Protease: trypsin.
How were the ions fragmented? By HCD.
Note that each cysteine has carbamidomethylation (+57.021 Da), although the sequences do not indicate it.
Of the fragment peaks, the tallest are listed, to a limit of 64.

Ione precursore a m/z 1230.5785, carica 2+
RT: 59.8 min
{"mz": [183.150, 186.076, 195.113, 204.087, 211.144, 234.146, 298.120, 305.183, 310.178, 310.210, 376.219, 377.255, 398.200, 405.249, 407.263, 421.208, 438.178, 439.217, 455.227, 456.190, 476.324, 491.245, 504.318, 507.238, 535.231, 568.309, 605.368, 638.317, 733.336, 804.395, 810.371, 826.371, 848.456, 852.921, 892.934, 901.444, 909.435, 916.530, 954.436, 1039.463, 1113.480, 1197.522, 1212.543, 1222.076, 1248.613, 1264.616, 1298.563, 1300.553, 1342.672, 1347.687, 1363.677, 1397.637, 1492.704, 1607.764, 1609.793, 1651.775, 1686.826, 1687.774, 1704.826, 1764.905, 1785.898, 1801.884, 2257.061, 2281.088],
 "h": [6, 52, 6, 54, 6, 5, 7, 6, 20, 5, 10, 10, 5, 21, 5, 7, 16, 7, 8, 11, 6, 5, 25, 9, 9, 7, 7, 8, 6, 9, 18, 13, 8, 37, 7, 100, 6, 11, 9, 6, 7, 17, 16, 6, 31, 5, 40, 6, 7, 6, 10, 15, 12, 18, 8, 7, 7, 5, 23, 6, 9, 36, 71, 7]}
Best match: LGPDGKGEDEDVPELVGDFDAASK - probable, 90%
Mods: none | Formula: C105H162N26O42 | Calculated monoisotopic mass: 2459.1340 Da | Intensity explained: 14% | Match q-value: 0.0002 | Observed mass: 2459.142 Da
Fragment assignments:
234.146: y_2
305.183: y_3
376.219: y_4
491.245: y_5
638.317: y_6
810.371: y_8
909.435: y_9
1248.613: y_12
1347.687: y_13
568.309: b_6
1113.480: b_11
1212.543: b_12
1222.076: p-NH3(2+)